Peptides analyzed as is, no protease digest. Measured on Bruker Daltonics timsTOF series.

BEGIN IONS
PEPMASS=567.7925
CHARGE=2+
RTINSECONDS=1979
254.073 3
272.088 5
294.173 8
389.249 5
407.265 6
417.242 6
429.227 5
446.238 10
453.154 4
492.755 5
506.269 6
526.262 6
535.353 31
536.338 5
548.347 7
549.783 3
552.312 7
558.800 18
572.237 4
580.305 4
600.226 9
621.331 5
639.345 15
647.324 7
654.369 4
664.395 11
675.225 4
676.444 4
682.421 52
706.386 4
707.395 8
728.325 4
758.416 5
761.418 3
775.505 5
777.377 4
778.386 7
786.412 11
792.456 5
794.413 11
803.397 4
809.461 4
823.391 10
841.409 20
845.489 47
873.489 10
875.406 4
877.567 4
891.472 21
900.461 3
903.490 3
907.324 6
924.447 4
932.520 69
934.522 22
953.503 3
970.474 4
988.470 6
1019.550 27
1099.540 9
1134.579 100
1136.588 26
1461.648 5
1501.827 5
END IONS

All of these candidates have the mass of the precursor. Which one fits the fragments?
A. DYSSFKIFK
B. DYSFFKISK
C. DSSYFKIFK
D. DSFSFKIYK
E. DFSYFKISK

C.

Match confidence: 0.99
Fragment matches:
b3-H2O: 272.09
y2: 294.17
y3-H2O: 389.25
y3: 407.27
b4: 453.15
int(SYFK): 526.26
y4: 535.35
int(YFKI): 552.31
p-H2O²⁺: 558.80
a5: 572.24
b5: 600.23
y5: 682.42
b6: 728.33
b7-H2O: 823.39
b7: 841.41
y6: 845.49
y7: 932.52
b8-H2O: 970.47
b8: 988.47
y8: 1019.55
p: 1134.58